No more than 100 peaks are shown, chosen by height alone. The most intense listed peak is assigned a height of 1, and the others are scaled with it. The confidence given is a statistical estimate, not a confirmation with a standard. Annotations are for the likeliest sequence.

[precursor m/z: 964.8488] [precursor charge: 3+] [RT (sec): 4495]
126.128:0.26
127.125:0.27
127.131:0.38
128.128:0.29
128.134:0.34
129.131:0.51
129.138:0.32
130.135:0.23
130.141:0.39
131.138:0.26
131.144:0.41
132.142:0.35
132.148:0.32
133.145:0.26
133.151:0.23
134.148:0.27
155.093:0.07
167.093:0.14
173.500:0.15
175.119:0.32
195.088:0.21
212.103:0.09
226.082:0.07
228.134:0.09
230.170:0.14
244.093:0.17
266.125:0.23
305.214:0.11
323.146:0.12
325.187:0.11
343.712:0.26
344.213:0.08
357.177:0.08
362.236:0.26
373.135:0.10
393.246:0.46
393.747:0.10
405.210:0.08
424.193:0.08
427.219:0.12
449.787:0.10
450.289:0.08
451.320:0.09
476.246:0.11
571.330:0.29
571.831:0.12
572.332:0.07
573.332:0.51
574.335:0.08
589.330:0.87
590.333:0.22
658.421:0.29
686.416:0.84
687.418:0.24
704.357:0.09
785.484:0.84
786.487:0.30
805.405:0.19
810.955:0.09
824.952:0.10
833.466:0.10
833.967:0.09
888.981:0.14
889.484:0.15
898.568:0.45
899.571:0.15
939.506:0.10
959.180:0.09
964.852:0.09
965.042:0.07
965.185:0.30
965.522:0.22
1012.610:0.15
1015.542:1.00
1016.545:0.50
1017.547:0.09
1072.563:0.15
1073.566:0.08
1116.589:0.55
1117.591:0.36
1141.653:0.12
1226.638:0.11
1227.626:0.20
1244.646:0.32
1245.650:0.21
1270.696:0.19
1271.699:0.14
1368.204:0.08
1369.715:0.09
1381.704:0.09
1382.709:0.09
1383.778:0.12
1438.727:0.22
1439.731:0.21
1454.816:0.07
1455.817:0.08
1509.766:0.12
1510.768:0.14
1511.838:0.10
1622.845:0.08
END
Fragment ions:
175.119,y1+
405.210,y3+
476.246,y4+
589.330,y5+
704.357,y6+
805.405,y7+
1015.542,y9+
1116.589,y10+
1244.646,y11+
1381.704,y12+
1438.727,y13+
1509.766,y14+
1622.845,y15+
362.236,b1+
573.332,b3+
686.416,b4+
785.484,b5+
898.568,b6+
1012.610,b7+
1141.653,b8+
1270.696,b9+
1383.778,b10+
1454.816,b11+
1511.838,b12+
824.952,b13++
888.981,b14++
939.506,b15++
1226.638,y11-H2O+
1227.626,y11-NH3+
658.421,a4+
964.852,prec+++
167.093,int GH-CO
195.088,int GH
212.103,int PN
226.082,int NE-H2O
228.134,int NI
244.093,int NE
266.125,int HQ
323.146,int GHQ
325.187,int PNI
357.177,int LNE
373.135,int NEE
424.193,int GHQT
427.219,int PITD
305.214,tag ion
126.128,tag reporter
127.125,tag reporter
127.131,tag reporter
128.128,tag reporter
128.134,tag reporter
129.131,tag reporter
129.138,tag reporter
130.135,tag reporter
130.141,tag reporter
131.138,tag reporter
131.144,tag reporter
132.142,tag reporter
132.148,tag reporter
133.145,tag reporter
133.151,tag reporter
134.148,tag reporter
574.335,b3+ 13C
590.333,y5+ 13C
687.418,b4+ 13C
786.487,b5+ 13C
889.484,b14++ 13C
899.571,b6+ 13C
965.185,prec+++ 13C
965.522,prec+++ 13C2
1016.545,y9+ 13C
1017.547,y9+ 13C2
1117.591,y10+ 13C
1245.650,y11+ 13C
1271.699,b9+ 13C
1382.709,y12+ 13C
1439.731,y13+ 13C
1455.817,b11+ 13C
1510.768,y14+ 13C
Call: [+304.2071]-GPNIVLNEELAGHQTPITDIATER
ID confidence: 0.99
Modifications: a TMTpro tag on the N-terminus
Elemental formula: C119[13C]7H207N33[15N]2O42
Monoisotopic mass: 2891.5313 Da
Precursor error: -2.3 ppm
Share of listed intensity explained: 87%
Backbone bonds with an ion: 20 of 23
Protein match: WD repeat domain 54 (Wdr54, D3ZX63)
Position in protein: 151-174
Organism: Rattus norvegicus

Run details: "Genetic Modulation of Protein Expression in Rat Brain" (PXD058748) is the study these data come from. The sample derives from Rattus norvegicus. Enzymatic digestion was performed using trypsin. Recorded with HCD fragmentation (instrument: Orbitrap Fusion).